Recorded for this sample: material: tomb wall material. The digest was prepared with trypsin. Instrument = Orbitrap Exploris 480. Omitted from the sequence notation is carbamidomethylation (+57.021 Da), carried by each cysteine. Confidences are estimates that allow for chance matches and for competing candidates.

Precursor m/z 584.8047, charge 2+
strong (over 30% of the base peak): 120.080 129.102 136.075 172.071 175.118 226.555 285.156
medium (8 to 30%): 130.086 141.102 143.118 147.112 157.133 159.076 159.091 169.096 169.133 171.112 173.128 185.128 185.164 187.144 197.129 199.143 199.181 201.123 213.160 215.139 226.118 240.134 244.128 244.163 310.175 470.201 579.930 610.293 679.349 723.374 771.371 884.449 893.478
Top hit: NGLLTTVCYK
Match probability: 99%
Formula: C51H85N13O16S; Error: -0.8 ppm; Share of listed intensity explained: 38%; Bonds covered: 6 of 9; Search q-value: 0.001; Measured neutral mass: 1167.595 Da; Residues whose order the peaks leave open: N1-G2, T5-V7
Fragment ions:
147.11	y1
310.18	y2
470.20	y3
771.37	y6
884.45	y7
172.07	b2
285.16	b3
129.10	y1-H2O
130.09	y1-NH3
136.08	Y immonium